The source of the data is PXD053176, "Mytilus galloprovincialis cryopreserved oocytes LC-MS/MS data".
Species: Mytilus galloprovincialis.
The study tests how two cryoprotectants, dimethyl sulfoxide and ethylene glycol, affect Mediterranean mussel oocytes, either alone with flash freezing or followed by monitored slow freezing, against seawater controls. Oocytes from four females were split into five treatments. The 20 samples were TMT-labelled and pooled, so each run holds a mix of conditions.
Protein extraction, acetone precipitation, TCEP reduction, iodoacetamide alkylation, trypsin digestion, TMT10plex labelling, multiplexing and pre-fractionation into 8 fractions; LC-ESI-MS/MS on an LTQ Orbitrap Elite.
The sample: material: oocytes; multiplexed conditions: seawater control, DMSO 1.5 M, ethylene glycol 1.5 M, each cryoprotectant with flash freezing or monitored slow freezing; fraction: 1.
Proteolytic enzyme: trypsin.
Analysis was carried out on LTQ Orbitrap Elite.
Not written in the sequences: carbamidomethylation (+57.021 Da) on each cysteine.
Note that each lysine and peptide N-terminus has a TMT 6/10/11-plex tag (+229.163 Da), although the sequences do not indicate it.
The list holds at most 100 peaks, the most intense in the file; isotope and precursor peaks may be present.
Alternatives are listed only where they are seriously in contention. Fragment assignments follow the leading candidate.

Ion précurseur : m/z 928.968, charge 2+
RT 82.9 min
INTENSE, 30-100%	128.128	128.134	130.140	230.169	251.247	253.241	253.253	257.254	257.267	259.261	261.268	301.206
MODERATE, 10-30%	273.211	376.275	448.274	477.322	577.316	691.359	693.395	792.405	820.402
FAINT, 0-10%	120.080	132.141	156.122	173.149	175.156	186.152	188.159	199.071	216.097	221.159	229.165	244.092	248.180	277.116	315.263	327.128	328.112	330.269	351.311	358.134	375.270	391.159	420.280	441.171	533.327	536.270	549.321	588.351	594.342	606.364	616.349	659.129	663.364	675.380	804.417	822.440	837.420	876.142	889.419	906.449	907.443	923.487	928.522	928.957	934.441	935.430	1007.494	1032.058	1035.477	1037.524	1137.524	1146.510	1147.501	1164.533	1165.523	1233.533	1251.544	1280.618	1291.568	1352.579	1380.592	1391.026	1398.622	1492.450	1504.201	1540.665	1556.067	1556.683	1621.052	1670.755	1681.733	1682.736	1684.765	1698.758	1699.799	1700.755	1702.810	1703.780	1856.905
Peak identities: 376.275 [y(1)], 477.322 [y(2)], 606.364 [y(3)], 693.395 [y(4)], 822.440 [y(5)], 923.487 [y(6)], 1037.524 [y(7)], 1280.618 [y(9)], 301.206 [b(1)], 448.274 [b(2)], 577.316 [b(3)], 691.359 [b(4)], 820.402 [b(5)], 934.441 [b(6)], 1164.533 [b(8)], 588.351 [y(3)-H2O], 675.380 [y(4)-H2O], 1147.501 [b(8)-NH3], 273.211 [a(1)], 420.280 [a(2)], 549.321 [a(3)], 663.364 [a(4)], 792.405 [a(5)], 906.449 [a(6)], 358.134 [internal-NEN], 391.159 [internal-FEN], 120.080 [immonium F], 230.169 [tag ion], 128.128 [reporter], 128.134 [reporter], 130.140 [reporter]
Match: AFENENTESETK
Confidence: 99%
Chemical formula: C73[13C]8H127N17[15N]2O30
Monoisotopic mass: 1855.9205 Da
Intensity explained: 41%
Bond coverage: 11 of 11
Source protein: Reticulon-like protein (MGAL_10B026016, A0A8B6EAE0)
Location: 101-112
Organism: Mytilus galloprovincialis
Order not fixed by the main ion series: none